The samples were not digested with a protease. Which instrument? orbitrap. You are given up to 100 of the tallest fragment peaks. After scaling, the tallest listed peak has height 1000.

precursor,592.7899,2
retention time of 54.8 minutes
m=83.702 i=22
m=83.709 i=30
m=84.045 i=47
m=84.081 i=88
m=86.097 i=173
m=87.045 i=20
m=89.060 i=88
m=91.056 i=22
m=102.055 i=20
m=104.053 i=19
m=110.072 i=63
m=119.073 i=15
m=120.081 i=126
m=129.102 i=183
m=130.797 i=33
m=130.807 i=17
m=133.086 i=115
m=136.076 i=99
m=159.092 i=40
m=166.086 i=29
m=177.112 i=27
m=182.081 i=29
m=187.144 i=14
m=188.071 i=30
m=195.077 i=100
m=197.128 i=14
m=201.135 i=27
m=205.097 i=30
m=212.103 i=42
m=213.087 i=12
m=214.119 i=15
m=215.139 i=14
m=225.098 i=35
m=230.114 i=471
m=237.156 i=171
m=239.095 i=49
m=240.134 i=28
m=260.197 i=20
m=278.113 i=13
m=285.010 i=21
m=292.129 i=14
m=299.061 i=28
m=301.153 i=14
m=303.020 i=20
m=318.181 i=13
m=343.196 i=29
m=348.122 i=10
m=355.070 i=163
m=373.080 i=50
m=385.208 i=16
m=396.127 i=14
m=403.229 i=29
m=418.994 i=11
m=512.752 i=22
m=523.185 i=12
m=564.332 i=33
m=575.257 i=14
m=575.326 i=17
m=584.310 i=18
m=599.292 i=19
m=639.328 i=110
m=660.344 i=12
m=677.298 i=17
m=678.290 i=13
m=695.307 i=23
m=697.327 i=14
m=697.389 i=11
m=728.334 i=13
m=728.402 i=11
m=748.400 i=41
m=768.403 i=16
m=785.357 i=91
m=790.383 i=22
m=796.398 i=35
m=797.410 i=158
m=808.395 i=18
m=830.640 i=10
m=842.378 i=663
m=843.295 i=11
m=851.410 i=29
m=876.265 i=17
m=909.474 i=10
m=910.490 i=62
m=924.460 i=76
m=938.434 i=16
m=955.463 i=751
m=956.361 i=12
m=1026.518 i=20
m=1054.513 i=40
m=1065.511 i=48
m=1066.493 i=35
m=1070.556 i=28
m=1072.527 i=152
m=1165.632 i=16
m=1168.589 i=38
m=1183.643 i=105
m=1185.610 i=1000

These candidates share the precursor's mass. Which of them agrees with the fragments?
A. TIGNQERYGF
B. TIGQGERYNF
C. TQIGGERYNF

C, sequence TQIGGERYNF. b and y ions that find a matching peak: 2 for A, 5 for B and 8 for C.

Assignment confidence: firm
Peak assignments:
  166.09 y1
  599.29 y4
  728.33 y5
  785.36 y6
  842.38 y7
  955.46 y8
  230.11 b2
  343.20 b3
  938.43 y8-NH3
  1065.51 y9-H2O
  1066.49 y9-NH3
  212.10 b2-H2O
  213.09 b2-NH3
  84.05 immonium E-H2O
  86.10 immonium L/I
  102.06 immonium E
  120.08 immonium F
  136.08 immonium Y